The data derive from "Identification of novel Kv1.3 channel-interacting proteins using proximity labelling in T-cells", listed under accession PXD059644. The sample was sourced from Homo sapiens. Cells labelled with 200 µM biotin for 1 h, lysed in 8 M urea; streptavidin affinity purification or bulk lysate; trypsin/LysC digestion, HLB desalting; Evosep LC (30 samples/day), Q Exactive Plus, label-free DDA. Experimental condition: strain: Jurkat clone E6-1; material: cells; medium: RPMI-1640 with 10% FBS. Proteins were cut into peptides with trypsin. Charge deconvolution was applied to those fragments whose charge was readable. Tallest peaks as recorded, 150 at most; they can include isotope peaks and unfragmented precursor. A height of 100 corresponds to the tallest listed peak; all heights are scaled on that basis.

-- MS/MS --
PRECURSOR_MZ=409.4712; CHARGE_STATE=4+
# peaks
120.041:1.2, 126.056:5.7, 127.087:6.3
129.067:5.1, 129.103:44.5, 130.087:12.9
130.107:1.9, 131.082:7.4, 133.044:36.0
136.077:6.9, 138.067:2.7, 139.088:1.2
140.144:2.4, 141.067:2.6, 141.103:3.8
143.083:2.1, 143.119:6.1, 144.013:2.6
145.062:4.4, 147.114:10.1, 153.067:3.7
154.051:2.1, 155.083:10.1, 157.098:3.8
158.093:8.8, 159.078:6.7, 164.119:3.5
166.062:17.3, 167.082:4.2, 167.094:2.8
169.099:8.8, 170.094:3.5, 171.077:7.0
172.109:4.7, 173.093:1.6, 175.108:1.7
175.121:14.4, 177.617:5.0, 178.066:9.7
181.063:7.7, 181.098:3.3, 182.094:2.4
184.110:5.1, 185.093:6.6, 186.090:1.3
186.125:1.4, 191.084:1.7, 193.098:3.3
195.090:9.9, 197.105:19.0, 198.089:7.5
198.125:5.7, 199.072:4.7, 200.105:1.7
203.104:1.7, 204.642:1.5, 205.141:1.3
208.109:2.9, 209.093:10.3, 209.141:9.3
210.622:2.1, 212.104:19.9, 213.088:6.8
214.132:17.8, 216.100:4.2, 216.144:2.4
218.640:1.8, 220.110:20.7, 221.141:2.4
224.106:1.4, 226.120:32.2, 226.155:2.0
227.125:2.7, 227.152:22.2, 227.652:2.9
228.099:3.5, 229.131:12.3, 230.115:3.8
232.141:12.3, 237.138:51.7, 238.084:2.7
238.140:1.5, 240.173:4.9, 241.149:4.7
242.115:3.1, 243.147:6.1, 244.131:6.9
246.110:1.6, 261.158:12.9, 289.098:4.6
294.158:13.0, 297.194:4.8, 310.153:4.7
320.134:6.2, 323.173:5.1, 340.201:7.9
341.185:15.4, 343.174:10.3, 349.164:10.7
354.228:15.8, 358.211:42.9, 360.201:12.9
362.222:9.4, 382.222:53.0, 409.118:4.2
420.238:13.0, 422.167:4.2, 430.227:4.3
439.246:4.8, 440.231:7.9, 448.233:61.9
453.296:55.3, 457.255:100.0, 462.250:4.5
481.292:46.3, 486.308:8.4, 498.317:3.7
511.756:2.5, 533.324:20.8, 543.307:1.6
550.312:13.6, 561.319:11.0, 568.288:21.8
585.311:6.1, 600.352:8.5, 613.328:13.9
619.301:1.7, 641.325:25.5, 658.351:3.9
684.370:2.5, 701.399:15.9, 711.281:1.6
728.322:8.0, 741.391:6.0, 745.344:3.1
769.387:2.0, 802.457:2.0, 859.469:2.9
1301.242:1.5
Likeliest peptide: VHGPGIQSGTTNKPNK 99%
PTMs: none; Formula: C69H115N23O23; Theoretical neutral mass: 1633.8536 Da; Matched intensity: 31%; Bonds covered: 11 of 15; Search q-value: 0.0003; Species: Homo sapiens; Stretches of unproven order: V1-H2, P4-G5, Q7-S8, G9-T10
Assigned peaks:
m/z 129.103: y1-H2O
m/z 130.087: y1-NH3
m/z 130.107: y1-H2O M+1
m/z 131.082: y2++
m/z 147.114: y1
m/z 209.141: a2
m/z 212.104: internal GPG
m/z 228.099: internal SGT-H2O
m/z 237.138: b2
m/z 238.140: b2 M+1
m/z 243.147: y2-H2O
m/z 244.131: y2-NH3
m/z 246.110: internal SGT
m/z 261.158: y2
m/z 294.158: b3
m/z 340.201: y3-H2O
m/z 341.185: y3-NH3
m/z 349.164: internal HGPG
m/z 358.211: y3
m/z 420.238: a5
m/z 430.227: b5-H2O
m/z 448.233: b5
m/z 486.308: y4
m/z 533.324: a6
m/z 543.307: b6-H2O
m/z 561.319: b6
m/z 600.352: y5
m/z 684.370: y6-NH3
m/z 701.399: y6
m/z 859.469: y8